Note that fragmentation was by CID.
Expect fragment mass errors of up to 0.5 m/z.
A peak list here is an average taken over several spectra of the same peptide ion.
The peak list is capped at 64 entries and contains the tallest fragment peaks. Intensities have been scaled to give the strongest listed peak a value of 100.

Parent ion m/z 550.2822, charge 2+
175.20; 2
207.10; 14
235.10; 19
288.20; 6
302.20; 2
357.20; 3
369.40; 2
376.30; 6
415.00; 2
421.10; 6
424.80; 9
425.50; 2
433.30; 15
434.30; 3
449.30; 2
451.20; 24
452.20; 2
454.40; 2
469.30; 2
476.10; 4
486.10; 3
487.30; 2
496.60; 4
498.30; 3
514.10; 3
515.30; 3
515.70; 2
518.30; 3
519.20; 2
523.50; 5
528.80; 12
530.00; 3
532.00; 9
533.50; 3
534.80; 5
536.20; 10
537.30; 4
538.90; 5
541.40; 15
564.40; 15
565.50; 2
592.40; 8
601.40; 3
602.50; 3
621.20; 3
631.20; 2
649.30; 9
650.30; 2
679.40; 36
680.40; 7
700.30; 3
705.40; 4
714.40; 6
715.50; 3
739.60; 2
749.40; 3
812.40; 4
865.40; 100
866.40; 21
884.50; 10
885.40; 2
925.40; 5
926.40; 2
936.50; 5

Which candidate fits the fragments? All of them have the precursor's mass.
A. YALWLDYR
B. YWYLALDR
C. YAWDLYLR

C. Looking at matched b and y ions, we get 7 for A, 3 for B and 14 for C.

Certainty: 0.99
Fragment annotation: 175.20 y1; 207.10 a2; 235.10 b2; 288.20 y2; 421.10 b3; 433.30 y6²⁺ or y3-H2O; 451.20 y3; 452.20 y3 iso1; 536.20 b4; 537.30 b4 iso1; 541.40 precursor-H2O²⁺; 564.40 y4; 565.50 y4 iso1; 631.20 b5-H2O; 649.30 b5; 650.30 b5 iso1; 679.40 y5; 680.40 y5 iso1; 812.40 b6; 865.40 y6; 866.40 y6 iso1; 925.40 b7; 926.40 b7 iso1; 936.50 y7